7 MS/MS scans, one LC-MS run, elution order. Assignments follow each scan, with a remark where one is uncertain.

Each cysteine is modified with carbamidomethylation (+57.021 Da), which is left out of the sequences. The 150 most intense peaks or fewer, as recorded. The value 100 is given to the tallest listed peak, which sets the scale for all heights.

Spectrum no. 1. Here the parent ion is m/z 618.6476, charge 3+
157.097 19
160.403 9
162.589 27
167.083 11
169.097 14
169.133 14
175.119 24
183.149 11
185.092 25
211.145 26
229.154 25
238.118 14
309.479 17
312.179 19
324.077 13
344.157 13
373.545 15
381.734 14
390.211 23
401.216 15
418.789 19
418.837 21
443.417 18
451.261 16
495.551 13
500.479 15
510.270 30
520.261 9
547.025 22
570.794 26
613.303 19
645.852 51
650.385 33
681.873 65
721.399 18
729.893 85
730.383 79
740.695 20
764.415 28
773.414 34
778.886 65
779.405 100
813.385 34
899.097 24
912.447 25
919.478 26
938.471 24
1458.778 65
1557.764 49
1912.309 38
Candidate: LPSPAGSVKAS[Phospho]PELQHR (90%)
Annotation: 175.119 = y1+ | 183.149 = a2+ | 211.145 = b2+ | 312.179 = y2+ | 390.211 = y6++ | 645.852 = y12-H3PO4++ | 729.893 = y14-H3PO4++ | 773.414 = y15-H3PO4++ | 778.886 = y14++ | 813.385 = y15-H2O++ | 919.478 = y8-H3PO4+ | 1458.778 = y14-H3PO4+

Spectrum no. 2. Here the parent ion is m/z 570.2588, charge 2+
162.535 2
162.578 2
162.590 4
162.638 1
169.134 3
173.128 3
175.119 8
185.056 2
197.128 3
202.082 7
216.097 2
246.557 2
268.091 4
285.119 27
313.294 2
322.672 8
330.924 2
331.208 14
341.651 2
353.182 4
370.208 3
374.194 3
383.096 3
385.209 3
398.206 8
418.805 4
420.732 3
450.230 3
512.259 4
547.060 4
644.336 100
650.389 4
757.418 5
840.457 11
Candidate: SNT[Phospho]LPTDVGR (99%)
Annotation: 175.119 = y1+ | 185.056 = b2-NH3+ | 202.082 = b2+ | 285.119 = b3-H3PO4+ | 322.672 = y6++ | 331.208 = y3+ | 370.208 = y7-H2O++ | 383.096 = b3+ | 398.206 = b4-H3PO4+ | 420.732 = y8-H3PO4++ | 644.336 = y6+ | 757.418 = y7+ | 840.457 = y8-H3PO4+

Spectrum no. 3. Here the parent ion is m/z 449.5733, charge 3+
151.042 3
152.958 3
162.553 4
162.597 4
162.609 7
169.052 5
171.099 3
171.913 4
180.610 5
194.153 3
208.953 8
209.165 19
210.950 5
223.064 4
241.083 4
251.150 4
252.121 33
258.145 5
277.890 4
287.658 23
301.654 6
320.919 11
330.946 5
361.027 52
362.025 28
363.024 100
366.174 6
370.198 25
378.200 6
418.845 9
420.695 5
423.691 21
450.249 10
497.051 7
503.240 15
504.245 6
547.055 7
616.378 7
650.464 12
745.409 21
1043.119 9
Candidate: HLHDVEDLLQK (99%)
Annotation: 251.150 = b2+ | 252.121 = b4++ | 258.145 = y2-NH3+ | 301.654 = b5++ | 366.174 = b6++ | 370.198 = b3-H2O+ | 423.691 = b7++ | 503.240 = b4+ | 504.245 = b4+ iso1 | 616.378 = y5+ | 745.409 = y6+

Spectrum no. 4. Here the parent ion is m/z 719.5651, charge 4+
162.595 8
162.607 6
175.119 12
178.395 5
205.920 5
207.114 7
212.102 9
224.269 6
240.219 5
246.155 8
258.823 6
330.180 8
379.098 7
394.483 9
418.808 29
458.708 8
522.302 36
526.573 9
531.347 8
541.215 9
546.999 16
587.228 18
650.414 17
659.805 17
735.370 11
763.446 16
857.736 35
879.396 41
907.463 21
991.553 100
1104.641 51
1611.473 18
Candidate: AAS[Phospho]ESM[Oxidation]DQEEHDAHHIDLIQYIAR (50%) / AASES[Phospho]M[Oxidation]DQEEHDAHHIDLIQYIAR (40%)
Annotation (top candidate): 175.119 = y1+ | 212.102 = b3-H3PO4+ | 246.155 = y2+ | 522.302 = y4+ | 763.446 = y6+ | 991.553 = y8+ | 1104.641 = y9+

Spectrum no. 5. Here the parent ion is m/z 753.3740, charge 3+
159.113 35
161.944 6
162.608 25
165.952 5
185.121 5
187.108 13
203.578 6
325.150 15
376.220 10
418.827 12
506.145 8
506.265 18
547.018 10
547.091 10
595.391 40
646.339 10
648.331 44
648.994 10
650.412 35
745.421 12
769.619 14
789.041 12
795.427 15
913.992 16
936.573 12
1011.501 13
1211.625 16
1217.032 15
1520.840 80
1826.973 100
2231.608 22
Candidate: SVEPGTS[Phospho]PVISIHEVGNVGATK (85%)
Annotation: 159.113 = a2+ | 187.108 = b2+ | 376.220 = y4+ | 506.265 = y10++ | 648.331 = y19+++ | 745.421 = y8+ | 1211.625 = y12+ | 1520.840 = y15+

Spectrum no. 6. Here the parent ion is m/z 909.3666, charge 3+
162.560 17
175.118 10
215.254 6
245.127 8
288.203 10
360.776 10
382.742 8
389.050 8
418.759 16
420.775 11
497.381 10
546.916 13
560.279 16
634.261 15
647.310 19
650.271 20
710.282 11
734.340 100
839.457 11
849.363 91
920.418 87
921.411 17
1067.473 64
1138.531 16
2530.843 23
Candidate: GHYEFPS[Phospho]MEDIMAAFADSSEQQR (90%)
Annotation: 175.118 = y1+ | 245.127 = int FP | 560.279 = y4+ | 634.261 = b5+ | 647.310 = y5+ | 710.282 = b12-H3PO4++ | 734.340 = y6+ | 849.363 = y7+ | 920.418 = y8+ | 1067.473 = y9+

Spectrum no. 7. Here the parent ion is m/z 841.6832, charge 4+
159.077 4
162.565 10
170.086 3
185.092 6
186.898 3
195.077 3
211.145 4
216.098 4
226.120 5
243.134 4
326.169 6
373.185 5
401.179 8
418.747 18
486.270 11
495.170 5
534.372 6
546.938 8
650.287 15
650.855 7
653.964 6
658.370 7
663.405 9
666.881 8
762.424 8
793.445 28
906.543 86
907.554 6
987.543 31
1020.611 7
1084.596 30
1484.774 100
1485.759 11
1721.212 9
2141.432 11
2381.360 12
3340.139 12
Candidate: LPQFPPLILETTASATTPSFS[Phospho]PPQTTVTNVK (80%) / LPQFPPLILETTASATTPS[Phospho]FSPPQTTVTNVK (10%)
Annotation (top candidate): 159.077 = int AS | 185.092 = int PS | 211.145 = b2+ | 216.098 = int TN | 226.120 = int PQ | 243.134 = int LE | 373.185 = int PQF | 486.270 = b4+ | 663.405 = int PPLILE | 906.543 = b8+ | 907.554 = b8+ iso1 | 987.543 = y9+ | 1084.596 = y10+ | 1484.774 = y14-H3PO4+

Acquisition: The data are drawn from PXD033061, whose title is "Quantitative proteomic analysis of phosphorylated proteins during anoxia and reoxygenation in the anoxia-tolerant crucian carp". Sample species: Carassius carassius. Sample conditions: material: brain; extract: phosphopeptides (TiO2 enrichment). Proteins were proteolysed with trypsin. The mass spectrometer was Q Exactive.